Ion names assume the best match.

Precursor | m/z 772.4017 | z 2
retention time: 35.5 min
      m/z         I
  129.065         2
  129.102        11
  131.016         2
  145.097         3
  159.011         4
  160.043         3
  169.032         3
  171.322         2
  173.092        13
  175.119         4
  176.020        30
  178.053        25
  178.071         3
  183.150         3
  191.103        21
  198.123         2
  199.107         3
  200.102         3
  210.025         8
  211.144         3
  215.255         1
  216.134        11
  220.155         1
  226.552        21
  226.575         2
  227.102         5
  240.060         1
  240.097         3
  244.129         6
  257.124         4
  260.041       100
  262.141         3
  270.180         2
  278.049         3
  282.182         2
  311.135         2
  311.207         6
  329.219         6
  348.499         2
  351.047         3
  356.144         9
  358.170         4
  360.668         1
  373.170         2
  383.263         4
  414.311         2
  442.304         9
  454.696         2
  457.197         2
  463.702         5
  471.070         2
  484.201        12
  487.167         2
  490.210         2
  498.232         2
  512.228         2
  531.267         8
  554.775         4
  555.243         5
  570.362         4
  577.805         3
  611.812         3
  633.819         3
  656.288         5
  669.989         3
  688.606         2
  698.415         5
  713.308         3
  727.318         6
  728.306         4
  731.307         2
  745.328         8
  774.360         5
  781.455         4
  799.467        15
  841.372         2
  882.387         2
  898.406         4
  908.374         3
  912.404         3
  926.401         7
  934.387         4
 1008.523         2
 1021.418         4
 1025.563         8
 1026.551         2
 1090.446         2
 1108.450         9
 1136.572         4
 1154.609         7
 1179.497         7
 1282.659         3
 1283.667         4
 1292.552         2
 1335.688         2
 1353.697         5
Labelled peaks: [(173.092, "y(2)-H2O+"), (191.103, "y(2)+"), (198.123, "b(2)-H2O+"), (199.107, "b(2)-NH3+"), (216.134, "b(2)+"), (244.129, "y(3)-H2O+"), (257.124, "internal-GAQ"), (262.141, "y(3)+"), (311.207, "b(3)-H2O+"), (329.219, "b(3)+"), (356.144, "internal-PEE"), (358.170, "internal-GAQT"), (373.170, "y(4)-NH3+"), (442.304, "b(4)+"), (484.201, "internal-PEEQ"), (555.243, "internal-PEEQA"), (570.362, "b(6)+"), (577.805, "b(11)++"), (656.288, "internal-PEEQAT"), (698.415, "b(7)+"), (727.318, "y(7)-H2O+"), (728.306, "y(7)-NH3+"), (745.328, "y(7)+"), (781.455, "b(8)-H2O+"), (799.467, "b(8)+"), (1008.523, "b(10)-NH3+"), (1025.563, "b(10)+"), (1154.609, "b(11)+"), (1282.659, "b(12)+"), (1283.667, "b(12)+ isotope"), (1335.688, "b(13)-H2O+"), (1353.697, "b(13)+")]
Likeliest peptide: SKLIGAQTPEEQATA
How sure: confident
Formula: C65H110N18O25; Precursor error: -0.1 ppm; Intensity explained: 35%; Backbone bonds with an ion: 10 of 14; Termini: one end was not made by the enzyme

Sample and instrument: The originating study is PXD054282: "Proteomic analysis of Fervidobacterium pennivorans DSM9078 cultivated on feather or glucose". Derived from Fervidobacterium pennivorans DSM 9078. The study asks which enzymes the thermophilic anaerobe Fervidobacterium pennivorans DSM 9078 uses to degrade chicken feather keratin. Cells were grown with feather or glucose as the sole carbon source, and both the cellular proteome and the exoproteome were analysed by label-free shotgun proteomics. Sample details: strain: DSM 9078; genome: CP003260. Proteins were proteolysed with trypsin. Acquired on Orbitrap Exploris 480.